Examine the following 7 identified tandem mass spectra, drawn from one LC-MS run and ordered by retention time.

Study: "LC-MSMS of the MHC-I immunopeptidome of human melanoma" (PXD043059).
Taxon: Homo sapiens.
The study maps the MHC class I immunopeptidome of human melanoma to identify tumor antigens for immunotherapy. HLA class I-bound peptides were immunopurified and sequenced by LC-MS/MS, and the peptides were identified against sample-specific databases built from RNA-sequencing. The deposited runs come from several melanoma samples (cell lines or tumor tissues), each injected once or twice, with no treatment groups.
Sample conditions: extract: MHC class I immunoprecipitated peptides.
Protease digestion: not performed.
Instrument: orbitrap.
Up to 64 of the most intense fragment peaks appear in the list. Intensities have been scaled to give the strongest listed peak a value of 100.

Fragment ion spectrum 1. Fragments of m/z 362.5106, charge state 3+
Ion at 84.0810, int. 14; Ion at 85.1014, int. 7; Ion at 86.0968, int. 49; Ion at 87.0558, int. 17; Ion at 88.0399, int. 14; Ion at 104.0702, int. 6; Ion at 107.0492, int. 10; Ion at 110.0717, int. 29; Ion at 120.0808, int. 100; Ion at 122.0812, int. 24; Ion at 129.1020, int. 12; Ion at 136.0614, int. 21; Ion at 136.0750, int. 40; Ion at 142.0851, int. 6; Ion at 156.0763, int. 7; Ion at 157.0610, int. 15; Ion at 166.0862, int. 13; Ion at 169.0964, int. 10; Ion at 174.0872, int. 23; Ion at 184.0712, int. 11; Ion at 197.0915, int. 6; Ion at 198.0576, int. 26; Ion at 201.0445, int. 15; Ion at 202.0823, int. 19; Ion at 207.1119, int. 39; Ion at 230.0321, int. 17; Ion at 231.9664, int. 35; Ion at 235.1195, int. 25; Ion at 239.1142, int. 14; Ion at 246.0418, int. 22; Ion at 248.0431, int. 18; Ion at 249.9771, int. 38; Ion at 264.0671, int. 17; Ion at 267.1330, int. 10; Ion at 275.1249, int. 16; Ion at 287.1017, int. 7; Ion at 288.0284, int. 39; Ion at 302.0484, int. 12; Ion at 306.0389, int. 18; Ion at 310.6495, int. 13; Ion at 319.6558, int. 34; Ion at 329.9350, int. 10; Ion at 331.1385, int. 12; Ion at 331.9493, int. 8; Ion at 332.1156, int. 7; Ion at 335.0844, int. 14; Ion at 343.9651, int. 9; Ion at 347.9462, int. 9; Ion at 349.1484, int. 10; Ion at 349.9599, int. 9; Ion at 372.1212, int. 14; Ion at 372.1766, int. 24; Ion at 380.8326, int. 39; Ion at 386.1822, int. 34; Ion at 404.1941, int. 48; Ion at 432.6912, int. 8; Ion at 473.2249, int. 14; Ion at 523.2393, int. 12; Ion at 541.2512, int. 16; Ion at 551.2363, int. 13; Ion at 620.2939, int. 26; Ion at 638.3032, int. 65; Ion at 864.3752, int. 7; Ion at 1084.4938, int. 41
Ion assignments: 120.08 (imm. F), 638.30 (y5), 404.19 (y3), 319.66 (y5 2+), 386.18 (y3-H2O), 110.07 (imm. H), 620.29 (y5-H2O), 372.18 (int. PHH), 87.06 (imm. N), 541.25 (y4), 473.22 (int. PHHT), 310.65 (y5-H2O 2+), 166.09 (y1), 523.24 (y4-H2O), 331.14 (int. NSF-H2O), 267.13 (y2), 349.15 (int. NSF), 197.09 (b2-NH3)
Interpretation: VNSFPHHTF - very strong
Observed mass: 1084.510 Da

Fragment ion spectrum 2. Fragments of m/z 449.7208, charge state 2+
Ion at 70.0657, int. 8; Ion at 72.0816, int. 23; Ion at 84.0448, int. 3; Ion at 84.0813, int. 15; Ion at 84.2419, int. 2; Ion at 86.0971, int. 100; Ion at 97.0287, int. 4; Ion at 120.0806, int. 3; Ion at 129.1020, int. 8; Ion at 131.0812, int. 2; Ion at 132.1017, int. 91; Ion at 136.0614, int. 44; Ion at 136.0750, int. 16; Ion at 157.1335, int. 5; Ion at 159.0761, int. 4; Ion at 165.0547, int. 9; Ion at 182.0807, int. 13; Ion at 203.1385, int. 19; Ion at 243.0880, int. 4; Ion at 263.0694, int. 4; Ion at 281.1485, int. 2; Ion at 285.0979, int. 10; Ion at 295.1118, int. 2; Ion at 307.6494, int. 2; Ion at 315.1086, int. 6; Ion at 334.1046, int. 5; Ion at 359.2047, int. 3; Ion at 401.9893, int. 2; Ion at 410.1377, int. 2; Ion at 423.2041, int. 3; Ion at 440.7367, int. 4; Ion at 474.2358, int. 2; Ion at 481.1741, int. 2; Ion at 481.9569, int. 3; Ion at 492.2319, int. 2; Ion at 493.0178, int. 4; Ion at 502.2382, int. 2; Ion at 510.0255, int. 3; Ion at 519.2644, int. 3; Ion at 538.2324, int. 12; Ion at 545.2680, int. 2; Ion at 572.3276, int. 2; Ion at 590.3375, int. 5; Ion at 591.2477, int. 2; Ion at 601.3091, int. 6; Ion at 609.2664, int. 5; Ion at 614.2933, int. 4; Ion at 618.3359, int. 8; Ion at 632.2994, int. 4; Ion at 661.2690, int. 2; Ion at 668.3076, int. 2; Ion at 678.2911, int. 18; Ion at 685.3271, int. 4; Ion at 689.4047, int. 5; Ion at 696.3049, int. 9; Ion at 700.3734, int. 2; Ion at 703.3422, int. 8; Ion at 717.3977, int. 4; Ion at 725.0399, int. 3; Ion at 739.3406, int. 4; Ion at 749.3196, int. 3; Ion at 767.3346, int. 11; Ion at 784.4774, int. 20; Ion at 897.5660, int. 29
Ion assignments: 86.10 (imm. L/I), 132.10 (y1), 203.14 (y2), 678.29 (b6-H2O), 84.08 (imm. K-NH3), 538.23 (b4), 767.33 (b7), 696.30 (b6), 703.34 (b7-CH4SO), 609.27 (b5), 334.10 (int. M[Oxidation]DA), 632.30 (b6-CH4SO), 263.07 (int. M[Oxidation]D), 739.34 (a7), 159.08 (int. AS), 423.20 (b3), 749.32 (b7-H2O), 359.20 (b3-CH4SO), 120.08 (imm. F), 131.08 (int. AS-CO), 295.11 (int. FM[Oxidation]), 668.31 (a6), 545.27 (b5-CH4SO), 474.24 (b4-CH4SO), 481.17 (int. FM[Oxidation]DA), 410.14 (int. FM[Oxidation]D)
Interpretation: KFM[Oxidation]DASAL - very strong
Observed mass: 897.427 Da

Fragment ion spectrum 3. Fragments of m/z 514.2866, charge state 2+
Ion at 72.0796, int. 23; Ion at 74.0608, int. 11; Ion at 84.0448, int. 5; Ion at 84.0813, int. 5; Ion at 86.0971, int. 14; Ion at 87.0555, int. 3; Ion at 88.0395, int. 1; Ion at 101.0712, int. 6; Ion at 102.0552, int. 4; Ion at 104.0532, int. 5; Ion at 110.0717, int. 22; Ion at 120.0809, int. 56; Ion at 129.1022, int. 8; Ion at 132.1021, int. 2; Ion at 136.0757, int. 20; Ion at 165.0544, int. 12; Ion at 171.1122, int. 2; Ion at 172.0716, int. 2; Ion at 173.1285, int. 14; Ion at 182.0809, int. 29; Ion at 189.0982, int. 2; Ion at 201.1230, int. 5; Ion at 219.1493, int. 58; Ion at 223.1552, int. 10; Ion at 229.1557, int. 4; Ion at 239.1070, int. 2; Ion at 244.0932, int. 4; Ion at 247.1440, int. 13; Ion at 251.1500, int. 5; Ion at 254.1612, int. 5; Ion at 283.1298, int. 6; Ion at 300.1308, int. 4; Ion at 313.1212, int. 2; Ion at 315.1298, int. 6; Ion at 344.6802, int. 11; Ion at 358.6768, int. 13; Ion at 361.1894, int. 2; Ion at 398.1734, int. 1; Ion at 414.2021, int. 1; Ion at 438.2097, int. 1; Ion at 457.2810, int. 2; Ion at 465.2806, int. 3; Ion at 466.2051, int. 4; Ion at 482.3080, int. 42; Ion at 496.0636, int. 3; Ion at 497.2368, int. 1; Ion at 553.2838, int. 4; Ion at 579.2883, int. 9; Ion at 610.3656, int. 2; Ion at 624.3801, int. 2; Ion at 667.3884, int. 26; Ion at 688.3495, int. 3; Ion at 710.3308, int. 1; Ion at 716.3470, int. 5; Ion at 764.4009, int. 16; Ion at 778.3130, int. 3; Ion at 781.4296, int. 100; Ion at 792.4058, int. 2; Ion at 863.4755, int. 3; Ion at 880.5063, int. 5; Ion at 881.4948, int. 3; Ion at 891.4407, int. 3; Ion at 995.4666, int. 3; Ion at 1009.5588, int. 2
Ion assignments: 781.43 (y7), 219.15 (a2), 120.08 (imm. F), 482.31 (y4), 667.39 (y6), 72.08 (imm. V), 764.40 (y7-NH3), 86.10 (imm. L/I), 247.14 (b2), 101.07 (imm. Q), 880.51 (y8), 254.16 (int. PR), 84.04 (imm. Q-NH3), 229.16 (y2), 300.13 (int. NGQ), 465.28 (y4-NH3), 863.48 (y8-NH3), 87.06 (imm. N), 361.19 (b3), 132.10 (y1), 172.07 (int. NG), 610.37 (y5)
Interpretation: FVNGQPRPL - very strong
Observed mass: 1026.559 Da

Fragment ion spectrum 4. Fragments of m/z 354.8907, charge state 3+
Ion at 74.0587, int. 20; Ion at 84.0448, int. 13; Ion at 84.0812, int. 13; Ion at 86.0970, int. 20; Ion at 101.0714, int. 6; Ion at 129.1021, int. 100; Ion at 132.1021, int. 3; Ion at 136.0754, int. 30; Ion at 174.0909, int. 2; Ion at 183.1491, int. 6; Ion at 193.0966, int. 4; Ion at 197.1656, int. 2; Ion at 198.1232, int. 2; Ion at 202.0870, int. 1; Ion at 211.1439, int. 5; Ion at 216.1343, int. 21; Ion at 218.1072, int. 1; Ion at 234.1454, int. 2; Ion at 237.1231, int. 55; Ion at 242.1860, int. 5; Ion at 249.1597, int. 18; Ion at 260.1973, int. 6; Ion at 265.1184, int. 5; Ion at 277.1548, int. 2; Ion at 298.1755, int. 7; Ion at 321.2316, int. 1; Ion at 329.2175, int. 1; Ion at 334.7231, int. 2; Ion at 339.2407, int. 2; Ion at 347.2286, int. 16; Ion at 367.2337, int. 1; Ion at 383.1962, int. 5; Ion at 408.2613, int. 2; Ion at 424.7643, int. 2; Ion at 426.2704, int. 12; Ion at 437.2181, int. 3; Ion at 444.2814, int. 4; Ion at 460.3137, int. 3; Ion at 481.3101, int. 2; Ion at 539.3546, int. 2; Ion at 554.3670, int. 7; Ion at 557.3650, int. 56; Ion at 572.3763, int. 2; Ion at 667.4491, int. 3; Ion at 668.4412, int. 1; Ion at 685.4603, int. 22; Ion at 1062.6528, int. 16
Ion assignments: 557.37 (y5), 237.12 (a2), 136.08 (imm. Y), 685.46 (y6), 216.13 (int. SK), 74.06 (a1), 86.10 (imm. L/I), 249.16 (int. YI-CO), 347.23 (y3), 1062.65 (precursor), 84.08 (imm. K-NH3), 426.27 (int. KPIS), 298.18 (int. PIS), 260.20 (y2), 183.15 (int. PI-CO), 242.19 (y2-H2O), 211.14 (int. PI), 265.12 (b2), 667.45 (y6-H2O), 460.31 (y4), 132.10 (y1), 539.35 (y5-H2O), 334.72 (y6-NH3 2+), 198.12 (int. SK-H2O), 339.24 (int. IKP), 277.15 (int. YI), 481.31 (y8 2+), 329.22 (y3-H2O), 668.44 (y6-NH3)
Interpretation: TYIKPISKL - very strong
Observed mass: 1061.650 Da

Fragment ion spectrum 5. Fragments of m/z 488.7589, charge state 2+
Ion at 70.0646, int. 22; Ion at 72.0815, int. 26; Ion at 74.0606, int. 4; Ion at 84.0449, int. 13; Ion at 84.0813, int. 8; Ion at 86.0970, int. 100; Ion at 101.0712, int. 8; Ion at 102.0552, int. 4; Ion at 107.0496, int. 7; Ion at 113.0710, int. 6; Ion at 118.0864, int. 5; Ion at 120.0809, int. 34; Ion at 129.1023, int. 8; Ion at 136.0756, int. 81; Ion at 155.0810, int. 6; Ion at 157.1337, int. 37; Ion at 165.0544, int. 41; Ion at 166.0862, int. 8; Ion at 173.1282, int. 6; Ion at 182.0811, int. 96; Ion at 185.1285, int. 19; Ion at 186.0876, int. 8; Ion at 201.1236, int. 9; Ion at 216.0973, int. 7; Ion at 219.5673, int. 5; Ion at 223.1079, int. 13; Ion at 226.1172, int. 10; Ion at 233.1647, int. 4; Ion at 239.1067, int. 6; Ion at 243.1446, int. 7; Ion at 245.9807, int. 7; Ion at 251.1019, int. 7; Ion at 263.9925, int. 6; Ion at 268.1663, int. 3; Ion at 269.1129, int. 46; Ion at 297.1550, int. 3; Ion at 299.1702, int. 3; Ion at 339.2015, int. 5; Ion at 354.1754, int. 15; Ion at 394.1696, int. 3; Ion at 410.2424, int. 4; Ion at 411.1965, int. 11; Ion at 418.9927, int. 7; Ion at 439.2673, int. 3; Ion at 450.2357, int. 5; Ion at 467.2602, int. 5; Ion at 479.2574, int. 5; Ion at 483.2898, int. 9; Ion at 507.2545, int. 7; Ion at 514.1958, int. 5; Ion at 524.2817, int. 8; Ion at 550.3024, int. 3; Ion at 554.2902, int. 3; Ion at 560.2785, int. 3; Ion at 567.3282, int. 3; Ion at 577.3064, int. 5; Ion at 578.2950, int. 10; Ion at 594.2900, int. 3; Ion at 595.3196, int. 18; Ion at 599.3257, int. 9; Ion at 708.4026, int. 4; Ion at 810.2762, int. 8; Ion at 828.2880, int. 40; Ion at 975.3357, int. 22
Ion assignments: 86.10 (imm. L/I), 182.08 (y1), 136.08 (imm. Y), 269.11 (y2), 157.13 (a2), 70.06 (imm. P), 185.13 (b2), 595.32 (b7), 354.18 (int. PAGQ), 84.04 (imm. Q-NH3), 578.30 (b7-NH3), 226.12 (int. GPA), 201.12 (int. LS), 101.07 (imm. Q), 186.09 (int. GQ), 251.10 (y2-H2O), 155.08 (int. GP), 173.13 (int. LS-CO), 467.26 (b6), 577.31 (b7-H2O), 339.20 (b4), 708.40 (b8), 410.24 (b5), 299.17 (int. GQL), 567.33 (a7), 439.27 (a6), 554.29 (int. PAGQLS), 268.17 (int. LGP)
Interpretation: ALGPAGQLSY - very strong
Observed mass: 975.503 Da

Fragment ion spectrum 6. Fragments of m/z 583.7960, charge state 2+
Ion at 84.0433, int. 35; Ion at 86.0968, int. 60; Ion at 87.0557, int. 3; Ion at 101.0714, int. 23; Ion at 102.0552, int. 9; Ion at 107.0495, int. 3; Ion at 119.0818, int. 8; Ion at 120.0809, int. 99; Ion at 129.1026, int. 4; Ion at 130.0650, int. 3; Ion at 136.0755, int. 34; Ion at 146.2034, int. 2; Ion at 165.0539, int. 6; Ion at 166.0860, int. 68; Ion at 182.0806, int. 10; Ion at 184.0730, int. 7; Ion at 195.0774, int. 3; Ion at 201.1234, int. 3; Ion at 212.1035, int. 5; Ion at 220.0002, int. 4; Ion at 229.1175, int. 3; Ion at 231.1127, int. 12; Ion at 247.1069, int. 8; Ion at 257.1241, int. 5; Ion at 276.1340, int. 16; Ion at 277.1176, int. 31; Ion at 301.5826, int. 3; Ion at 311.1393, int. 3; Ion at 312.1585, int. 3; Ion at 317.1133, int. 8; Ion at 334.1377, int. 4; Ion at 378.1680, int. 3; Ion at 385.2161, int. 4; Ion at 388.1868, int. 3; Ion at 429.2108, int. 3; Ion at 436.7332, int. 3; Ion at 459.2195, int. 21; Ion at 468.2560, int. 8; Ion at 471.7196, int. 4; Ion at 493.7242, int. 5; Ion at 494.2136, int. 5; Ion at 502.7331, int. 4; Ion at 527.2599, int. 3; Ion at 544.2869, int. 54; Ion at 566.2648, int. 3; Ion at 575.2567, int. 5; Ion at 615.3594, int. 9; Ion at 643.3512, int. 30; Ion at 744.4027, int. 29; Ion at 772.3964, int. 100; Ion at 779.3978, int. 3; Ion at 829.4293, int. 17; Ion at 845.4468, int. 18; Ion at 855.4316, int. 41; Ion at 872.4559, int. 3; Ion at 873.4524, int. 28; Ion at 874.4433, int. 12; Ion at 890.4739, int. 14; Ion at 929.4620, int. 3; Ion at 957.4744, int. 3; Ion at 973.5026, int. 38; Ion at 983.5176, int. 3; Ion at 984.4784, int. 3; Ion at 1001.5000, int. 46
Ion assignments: 772.40 (b6), 120.08 (imm. F), 166.09 (y1), 86.10 (imm. L/I), 544.29 (b4), 1001.50 (b8), 855.43 (b7-H2O), 973.50 (a8), 84.04 (a1), 136.08 (imm. Y), 277.12 (y2-NH3), 643.35 (b5), 744.40 (a6), 873.45 (b7), 101.07 (imm. Q), 845.45 (a7), 276.13 (y2-H2O), 615.36 (a5), 102.06 (imm. E), 247.11 (a2), 385.22 (int. RVE), 779.40 (y6), 984.48 (b8-NH3), 527.26 (b4-NH3), 229.12 (int. VE), 378.17 (y3-NH3), 201.12 (int. VE-CO), 388.19 (b3)
Interpretation: [Gln->pyro-Glu]-QYLRVETQF - very strong
Observed mass: 1165.577 Da

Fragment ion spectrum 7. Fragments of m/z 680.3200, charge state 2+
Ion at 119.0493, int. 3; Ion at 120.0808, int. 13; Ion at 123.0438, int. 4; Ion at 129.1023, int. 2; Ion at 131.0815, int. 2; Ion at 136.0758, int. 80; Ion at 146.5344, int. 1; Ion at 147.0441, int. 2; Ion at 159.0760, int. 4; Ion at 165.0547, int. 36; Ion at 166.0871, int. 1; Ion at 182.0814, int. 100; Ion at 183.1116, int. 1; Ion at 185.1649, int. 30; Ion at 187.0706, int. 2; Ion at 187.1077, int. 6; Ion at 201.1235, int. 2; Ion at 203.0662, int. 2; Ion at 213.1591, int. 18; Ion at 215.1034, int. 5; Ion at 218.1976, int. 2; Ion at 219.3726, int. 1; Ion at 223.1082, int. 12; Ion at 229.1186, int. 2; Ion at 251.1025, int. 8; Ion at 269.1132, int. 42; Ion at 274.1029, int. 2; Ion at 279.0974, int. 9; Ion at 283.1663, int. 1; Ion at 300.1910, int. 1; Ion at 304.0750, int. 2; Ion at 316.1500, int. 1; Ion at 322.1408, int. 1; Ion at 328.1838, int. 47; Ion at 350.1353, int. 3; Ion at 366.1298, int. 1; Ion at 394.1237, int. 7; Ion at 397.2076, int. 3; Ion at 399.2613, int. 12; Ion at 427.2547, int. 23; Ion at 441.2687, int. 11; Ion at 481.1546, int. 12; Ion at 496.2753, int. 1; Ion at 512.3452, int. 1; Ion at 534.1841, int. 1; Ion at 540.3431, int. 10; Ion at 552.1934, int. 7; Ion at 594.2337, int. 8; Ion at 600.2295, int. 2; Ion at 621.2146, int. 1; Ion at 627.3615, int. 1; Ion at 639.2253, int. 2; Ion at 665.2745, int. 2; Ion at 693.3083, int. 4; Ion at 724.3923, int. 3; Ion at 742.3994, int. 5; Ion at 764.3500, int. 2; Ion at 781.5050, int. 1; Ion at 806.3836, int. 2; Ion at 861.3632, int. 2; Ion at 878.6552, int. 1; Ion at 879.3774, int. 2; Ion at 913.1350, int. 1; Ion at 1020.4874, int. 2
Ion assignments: 182.08 (y1), 136.08 (imm. Y), 328.18 (b3), 269.11 (y2), 185.16 (a2), 427.25 (b4), 213.16 (b2), 399.26 (a4), 481.15 (int. SDYD), 441.27 (int. LDVL), 540.34 (b5), 279.10 (int. DY), 251.10 (y2-H2O), 394.12 (int. DYD), 187.11 (int. DV-CO), 215.10 (int. DV), 742.40 (b7), 159.08 (int. AS), 724.39 (b7-H2O), 350.14 (int. YDA), 600.23 (y5-H2O), 1020.49 (b9), 187.07 (int. DA), 201.12 (int. LS), 203.07 (int. SD), 274.10 (int. DAS), 131.08 (int. AS-CO), 229.12 (int. LD), 366.13 (int. SDY), 316.15 (int. LSD), 512.35 (a5), 183.11 (int. LS-H2O), 300.19 (a3), 627.36 (b6), 322.14 (y3-H2O)
Interpretation: VLDVLSDYDASY - very strong
Observed mass: 1358.625 Da